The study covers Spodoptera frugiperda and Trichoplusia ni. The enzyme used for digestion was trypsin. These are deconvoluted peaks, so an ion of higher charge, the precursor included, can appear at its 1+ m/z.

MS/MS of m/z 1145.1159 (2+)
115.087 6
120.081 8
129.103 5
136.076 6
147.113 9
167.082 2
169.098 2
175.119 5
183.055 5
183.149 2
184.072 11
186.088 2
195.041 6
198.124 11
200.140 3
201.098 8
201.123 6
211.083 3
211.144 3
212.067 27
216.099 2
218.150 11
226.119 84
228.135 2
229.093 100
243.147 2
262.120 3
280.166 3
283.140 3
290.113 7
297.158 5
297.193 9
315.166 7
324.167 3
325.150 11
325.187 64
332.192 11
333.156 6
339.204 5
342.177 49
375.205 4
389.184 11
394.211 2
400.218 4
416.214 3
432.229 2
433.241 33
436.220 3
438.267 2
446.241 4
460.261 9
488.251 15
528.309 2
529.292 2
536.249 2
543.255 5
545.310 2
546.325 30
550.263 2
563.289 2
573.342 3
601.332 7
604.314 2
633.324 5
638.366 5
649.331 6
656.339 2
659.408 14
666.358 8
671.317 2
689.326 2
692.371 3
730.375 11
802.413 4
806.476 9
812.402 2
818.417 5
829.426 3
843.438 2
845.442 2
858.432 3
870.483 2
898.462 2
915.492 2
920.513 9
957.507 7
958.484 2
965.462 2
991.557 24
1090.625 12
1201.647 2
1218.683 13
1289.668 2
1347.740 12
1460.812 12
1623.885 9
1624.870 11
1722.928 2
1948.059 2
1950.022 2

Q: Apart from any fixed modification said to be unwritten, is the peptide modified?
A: None.

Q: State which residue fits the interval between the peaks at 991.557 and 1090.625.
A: The separation is 99.068, consistent with valine (V) at residue mass 99.068.

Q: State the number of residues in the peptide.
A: Number of residues: 20.

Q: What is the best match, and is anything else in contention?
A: NNLPQVYLEQVANFIITNAK
Probability: 99%

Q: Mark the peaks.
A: b2 229.093; int(PQ) 226.119; int(NLP) 325.187; b3 342.177; y4 433.241; y5 546.325; b2-NH3 212.067; y9 991.557; int(PQVY) 488.251; y6 659.408; y11 1218.683; y12 1347.740; y13 1460.812; y10 1090.625; y3 332.192; int(PQVYLE) 730.375; b3-NH3 325.150; y2 218.150; int(PQ-CO) 198.124; y14 1623.885; y7 806.476; y1 147.113; y8 920.513; immonium F 120.081; b6 666.358; a2 201.098; y11-NH3²⁺ 601.332; y3-NH3 315.166; int(ANF) 333.156; b6-NH3 649.331; y2-NH3 201.123; immonium Y 136.076; int(LPQ) 339.204; a6 638.366; y1-H2O 129.103; int(ITNA) 400.218; int(NFI) 375.205; int(ANFI) 446.241; b3-H2O 324.167; y4-NH3 416.214; y2-H2O 200.140; int(LP) 211.144; b7 829.426; b2-H2O 211.083; int(NF) 262.120; int(NL) 228.135; y11-NH3 1201.647; int(TN) 216.099; y15 1722.928; int(LP-CO) 183.149; b5-NH3 550.263; y17 1948.059; int(AN) 186.088; y5-H2O 528.309; y5-NH3 529.292; b7-NH3 812.402

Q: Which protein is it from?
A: Phospholipase A-2-activating protein (LOC118261831, A0A9R0E2A1, Spodoptera frugiperda), residues 433 to 452 (shared; other genes: 1).

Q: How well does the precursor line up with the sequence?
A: Against the calculated m/z of 1145.1155, the error is +0.3 ppm.

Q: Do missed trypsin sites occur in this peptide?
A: None were missed.